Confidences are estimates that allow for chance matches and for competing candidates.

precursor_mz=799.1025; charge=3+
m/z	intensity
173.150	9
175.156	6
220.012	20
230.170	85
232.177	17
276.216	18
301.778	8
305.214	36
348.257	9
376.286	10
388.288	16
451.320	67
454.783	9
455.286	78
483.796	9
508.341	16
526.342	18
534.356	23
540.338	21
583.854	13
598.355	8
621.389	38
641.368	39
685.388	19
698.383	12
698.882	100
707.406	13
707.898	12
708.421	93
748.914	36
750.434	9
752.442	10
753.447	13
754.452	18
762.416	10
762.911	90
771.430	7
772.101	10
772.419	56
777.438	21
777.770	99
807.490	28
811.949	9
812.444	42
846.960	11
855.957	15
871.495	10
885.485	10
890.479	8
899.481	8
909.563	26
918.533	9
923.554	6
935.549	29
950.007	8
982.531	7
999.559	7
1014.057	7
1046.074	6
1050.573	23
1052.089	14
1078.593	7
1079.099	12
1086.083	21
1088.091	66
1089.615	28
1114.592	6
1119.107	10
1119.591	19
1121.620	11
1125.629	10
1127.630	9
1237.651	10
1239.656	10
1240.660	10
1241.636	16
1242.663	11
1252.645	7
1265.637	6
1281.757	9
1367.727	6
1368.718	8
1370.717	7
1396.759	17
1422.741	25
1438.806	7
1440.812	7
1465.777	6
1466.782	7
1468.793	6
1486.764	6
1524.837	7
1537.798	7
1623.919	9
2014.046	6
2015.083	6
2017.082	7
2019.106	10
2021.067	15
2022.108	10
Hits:
* [TMTpro]-GK[TMTpro]DGLSDDQVSSM[Oxidation]K[TMTpro], almost certain, 99%
Modified residues: a TMTpro tag on the N-terminus, a TMTpro tag on K2, oxidation on M13 and a TMTpro tag on K14
Calculated monoisotopic mass: 2394.2882 Da
Mass error: -1.1 ppm
Explained intensity: 54%
Bond coverage: 11 of 13
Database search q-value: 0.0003
Order not shown by the fragments: G1-D3
Fragment assignments: 305.214: whole tag | 451.320: y1 | 455.286: b3 2+ | 483.796: b4 2+ | 534.356: y2-CH4SO | 540.338: b5 2+ | 583.854: b6 2+ | 598.355: y2 | 621.389: y3-CH4SO | 641.368: b7 2+ | 685.388: y3 | 698.882: b8 2+ | 708.421: y4-CH4SO | 762.911: b9 2+ | 772.419: y4 | 777.770: p-CH4SO 3+ | 807.490: y5-CH4SO | 812.444: b10 2+ | 846.960: b11-H2O 2+ | 855.957: b11 2+ | 871.495: y5 | 890.479: b12-H2O 2+ | 899.481: b12 2+ | 909.563: b3 | 935.549: y6-CH4SO | 982.531: y6-NH3 | 1050.573: y7-CH4SO | 1396.759: b8 | 1422.741: y11-CH4SO

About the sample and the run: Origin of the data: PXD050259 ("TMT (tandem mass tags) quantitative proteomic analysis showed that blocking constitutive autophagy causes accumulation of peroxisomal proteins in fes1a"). The sample was prepared from Arabidopsis thaliana. Recorded for this sample: material: seedlings; medium: MS solid medium. The proteins were cleaved with trypsin. Peptides were fragmented with HCD and the spectra were recorded on Q Exactive HF.